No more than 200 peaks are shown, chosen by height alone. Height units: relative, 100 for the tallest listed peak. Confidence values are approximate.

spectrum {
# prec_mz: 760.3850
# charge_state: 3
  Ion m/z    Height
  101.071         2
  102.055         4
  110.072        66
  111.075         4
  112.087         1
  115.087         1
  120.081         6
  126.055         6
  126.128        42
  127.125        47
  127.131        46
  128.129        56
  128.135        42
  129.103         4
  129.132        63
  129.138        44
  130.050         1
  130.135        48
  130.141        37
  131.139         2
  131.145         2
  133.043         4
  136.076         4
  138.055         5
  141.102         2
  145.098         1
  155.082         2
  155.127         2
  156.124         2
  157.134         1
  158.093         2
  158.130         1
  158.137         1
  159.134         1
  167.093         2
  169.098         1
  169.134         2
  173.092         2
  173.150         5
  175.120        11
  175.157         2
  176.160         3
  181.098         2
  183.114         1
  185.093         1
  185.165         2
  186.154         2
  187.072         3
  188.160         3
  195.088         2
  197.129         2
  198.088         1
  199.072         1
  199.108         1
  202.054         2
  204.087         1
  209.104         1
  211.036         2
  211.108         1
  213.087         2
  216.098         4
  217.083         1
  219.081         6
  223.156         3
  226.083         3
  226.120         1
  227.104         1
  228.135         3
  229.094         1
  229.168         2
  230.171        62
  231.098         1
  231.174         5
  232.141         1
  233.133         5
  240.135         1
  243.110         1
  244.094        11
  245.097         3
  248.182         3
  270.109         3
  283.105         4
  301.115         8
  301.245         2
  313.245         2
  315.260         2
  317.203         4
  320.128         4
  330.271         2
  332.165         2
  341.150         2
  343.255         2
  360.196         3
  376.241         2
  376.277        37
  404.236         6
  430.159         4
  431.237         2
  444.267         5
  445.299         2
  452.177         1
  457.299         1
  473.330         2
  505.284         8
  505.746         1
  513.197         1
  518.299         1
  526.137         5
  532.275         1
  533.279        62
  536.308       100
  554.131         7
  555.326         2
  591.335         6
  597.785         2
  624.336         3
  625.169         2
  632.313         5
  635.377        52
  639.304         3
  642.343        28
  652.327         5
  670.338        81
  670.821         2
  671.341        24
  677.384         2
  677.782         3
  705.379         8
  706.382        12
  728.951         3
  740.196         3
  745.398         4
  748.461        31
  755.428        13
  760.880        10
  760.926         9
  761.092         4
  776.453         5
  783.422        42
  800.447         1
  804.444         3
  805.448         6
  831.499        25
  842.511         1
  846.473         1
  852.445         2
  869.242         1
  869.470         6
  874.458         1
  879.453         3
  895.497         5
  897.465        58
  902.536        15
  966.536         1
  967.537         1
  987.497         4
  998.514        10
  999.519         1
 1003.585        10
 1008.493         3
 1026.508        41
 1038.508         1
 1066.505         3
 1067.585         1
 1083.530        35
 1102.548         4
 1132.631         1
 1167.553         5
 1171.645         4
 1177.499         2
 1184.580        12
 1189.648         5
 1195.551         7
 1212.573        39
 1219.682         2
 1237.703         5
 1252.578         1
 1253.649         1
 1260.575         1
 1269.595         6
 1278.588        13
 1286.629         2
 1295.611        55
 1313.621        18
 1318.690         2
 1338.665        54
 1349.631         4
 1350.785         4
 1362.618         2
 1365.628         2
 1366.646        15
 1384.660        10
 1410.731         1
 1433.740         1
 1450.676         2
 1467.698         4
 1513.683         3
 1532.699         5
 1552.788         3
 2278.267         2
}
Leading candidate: [TMT6plex]-SSEHINEGETAM[Oxidation]LVC[Carbamidomethyl]K[TMT6plex]
Probability: 99%
Modified residues: a TMT 6/10/11-plex tag on the N-terminus, oxidation on M12, carbamidomethylation on C15 and a TMT 6/10/11-plex tag on K16
Formula: C89[13C]8H161N23[15N]2O33S2
Monoisotopic mass: 2278.1339 Da
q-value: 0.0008
From protein: Basigin (BSG, P35613)
Location: 228-243
Protein's organism: Homo sapiens
Order not shown by the fragments: none
Peak assignments: 102.06 [immonium E]; 110.07 [immonium H]; 111.08 [immonium H 13C]; 126.13 [tag reporter]; 127.13 [tag reporter]; 127.13 [tag reporter]; 128.13 [tag reporter]; 128.14 [tag reporter]; 129.13 [tag reporter]; 129.14 [tag reporter]; 130.14 [tag reporter]; 130.14 [tag reporter]; 131.14 [tag reporter]; 131.15 [tag reporter]; 133.04 [immonium C(cam)]; 145.10 [TA-CO internal]; 155.08 [TA-H2O internal]; 173.09 [TA internal]; 187.07 [EG internal]; 199.07 [SE-H2O internal]; 213.09 [ET-H2O internal]; 216.10 [NE-CO internal]; 217.08 [SE internal]; 219.08 [AM[Oxidation] internal]; 226.08 [NE-H2O internal]; 228.14 [IN internal]; 230.17 [tag ion]; 231.10 [ET internal]; 231.17 [tag ion 13C]; 244.09 [NE internal]; 245.10 [NE internal 13C]; 283.11 [NEG-H2O internal]; 301.12 [NEG internal]; 317.20 [b1+]; 320.13 [TAM[Oxidation] internal]; 332.17 [AM[Oxidation]L internal]; 360.20 [M[Oxidation]LV internal]; 376.24 [a2+]; 376.28 [y1+]; 404.24 [b2+]; 430.16 [NEGE internal]; 431.24 [AM[Oxidation]LV internal]; 505.28 [a3+]; 518.30 [y2-H2O+]; 533.28 [b3+]; 536.31 [y2+]; 597.79 [b9-H2O++]; 635.38 [y3+]; 642.34 [a4+]; 652.33 [b4-H2O+]; 670.34 [b4+]; 671.34 [b4+ 13C]; 748.46 [y4+]; 755.43 [a5+]; 783.42 [b5+]; 831.50 [y5-CH4SO+]; 869.47 [a6+]; 879.45 [b6-H2O+]; 895.50 [y5+]; 897.47 [b6+]; 902.54 [y6-CH4SO+]; 966.54 [y6+]; 998.51 [a7+]; 999.52 [a7+ 13C]; 1003.59 [y7-CH4SO+]; 1008.49 [b7-H2O+]; 1026.51 [b7+]; 1066.51 [b8-NH3+]; 1067.59 [y7+]; 1083.53 [b8+]; 1132.63 [y8-CH4SO+]; 1184.58 [a9+]; 1189.65 [y9-CH4SO+]; 1195.55 [b9-NH3+]; 1212.57 [b9+]; 1253.65 [y9+]; 1295.61 [b10-H2O+]; 1313.62 [b10+]; 1318.69 [y10-CH4SO+]; 1366.65 [b11-H2O+]; 1384.66 [b11+]; 1467.70 [b12-CH4SO+]; 1513.68 [b12-H2O+]

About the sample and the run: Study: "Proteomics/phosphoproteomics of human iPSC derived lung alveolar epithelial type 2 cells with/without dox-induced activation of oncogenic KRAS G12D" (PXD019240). Sample from Homo sapiens. Recorded for this sample: strain: iPSC line with NKX2-1 GFP and SFTPC tdTomato reporters; material: iPSC-derived alveolar epithelial type 2 cells; genotype: doxycycline-inducible KRAS G12D in AAVS1; extract: whole proteome; tmt mix: doxycycline vs vehicle. Digested with trypsin. MS used: Q Exactive HF-X. Fragments with a clear isotope pattern were recalculated as singly charged ions.